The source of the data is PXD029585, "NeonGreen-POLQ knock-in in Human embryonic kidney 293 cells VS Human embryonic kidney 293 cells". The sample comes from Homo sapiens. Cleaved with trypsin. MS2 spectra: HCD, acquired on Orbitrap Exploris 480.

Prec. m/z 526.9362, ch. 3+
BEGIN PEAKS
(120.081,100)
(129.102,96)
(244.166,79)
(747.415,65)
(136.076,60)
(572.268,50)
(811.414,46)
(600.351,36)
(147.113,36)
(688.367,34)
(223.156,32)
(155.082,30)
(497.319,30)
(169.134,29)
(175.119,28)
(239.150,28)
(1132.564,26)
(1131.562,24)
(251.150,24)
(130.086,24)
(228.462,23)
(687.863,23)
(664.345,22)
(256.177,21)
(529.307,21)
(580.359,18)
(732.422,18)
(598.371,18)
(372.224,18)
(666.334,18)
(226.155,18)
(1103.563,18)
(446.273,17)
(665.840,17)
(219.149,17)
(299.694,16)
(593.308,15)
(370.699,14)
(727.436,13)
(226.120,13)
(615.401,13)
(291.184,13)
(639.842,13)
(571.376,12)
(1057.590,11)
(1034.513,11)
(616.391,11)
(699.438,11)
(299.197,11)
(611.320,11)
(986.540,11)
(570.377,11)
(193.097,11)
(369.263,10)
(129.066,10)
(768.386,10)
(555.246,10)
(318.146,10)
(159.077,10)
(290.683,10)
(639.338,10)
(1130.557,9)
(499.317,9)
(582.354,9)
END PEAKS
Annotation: 120.08 imm. F | 159.08 a2 | 175.12 y1 | 446.27 y4 | 529.31 y5-CH4SO | 555.25 b5-NH3 | 572.27 b5 | 593.31 y5 | 600.35 y6-CH4SO | 664.35 y6 | 687.86 y12-H2O++ | 688.37 y12-H2O++ M+1 | 747.42 y7-CH4SO | 768.39 b7 | 811.41 y7
Best match: GEKEQPVFAM[+15.9949]TGLR [90%]
Modifications: oxidation on M10
Elemental formula: C68H111N19O22S
Monoisotopic mass: 1577.7872 Da
Precursor mass error: -0.3 ppm
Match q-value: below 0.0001
From protein: Acylglycerol kinase, mitochondrial (AGK, Q53H12)
Organism: Homo sapiens